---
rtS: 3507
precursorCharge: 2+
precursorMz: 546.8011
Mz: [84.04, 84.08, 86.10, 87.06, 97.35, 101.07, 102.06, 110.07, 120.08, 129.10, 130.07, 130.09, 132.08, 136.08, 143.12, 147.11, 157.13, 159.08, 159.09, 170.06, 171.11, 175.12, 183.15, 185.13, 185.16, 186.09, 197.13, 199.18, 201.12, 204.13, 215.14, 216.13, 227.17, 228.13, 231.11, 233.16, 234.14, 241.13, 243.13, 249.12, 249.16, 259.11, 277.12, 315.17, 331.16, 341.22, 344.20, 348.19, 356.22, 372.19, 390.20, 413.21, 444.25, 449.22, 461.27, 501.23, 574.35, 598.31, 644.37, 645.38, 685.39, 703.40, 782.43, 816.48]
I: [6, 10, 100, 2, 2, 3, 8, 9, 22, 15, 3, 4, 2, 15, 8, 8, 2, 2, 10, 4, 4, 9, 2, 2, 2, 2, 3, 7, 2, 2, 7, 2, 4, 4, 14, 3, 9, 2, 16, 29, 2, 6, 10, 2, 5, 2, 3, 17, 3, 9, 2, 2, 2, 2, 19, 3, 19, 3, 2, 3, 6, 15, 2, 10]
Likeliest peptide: EFLEILNSK
Confidence: weak, 50%
Alternative assignments: EFLELLNSK (weak, 50%)
Annotated peaks (first sequence): 147.11 y1+, 234.14 y2+, 348.19 y3+, 461.27 y4+, 574.35 y5+, 703.40 y6+, 816.48 y7+, 277.12 b2+, 390.20 b3+, 129.10 y1-H2O+, 130.09 y1-NH3+, 216.13 y2-H2O+, 331.16 y3-NH3+, 444.25 y4-NH3+, 685.39 y6-H2O+, 259.11 b2-H2O+, 372.19 b3-H2O+, 501.23 b4-H2O+, 102.06 a1+, 249.12 a2+, 199.18 internal IL-CO, 215.14 internal LE-CO, 227.17 internal IL, 228.13 internal LN, 243.13 internal LE, 341.22 internal ILN, 356.22 internal LEI, 84.04 immonium E-H2O, 84.08 immonium K-NH3, 86.10 immonium L/I, 87.06 immonium N, 120.08 immonium F

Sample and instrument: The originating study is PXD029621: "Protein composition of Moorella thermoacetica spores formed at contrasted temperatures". This sample is of Moorella thermoacetica ATCC 39073 origin. Experimental condition: strain: ATCC 39073; material: spores; treatment: sporulation at 55 °C; medium: meat liver agar; extract: total spore protein extract. Proteins were digested with trypsin. Tandem mass spectra were obtained on Exactive Plus by means of HCD fragmentation.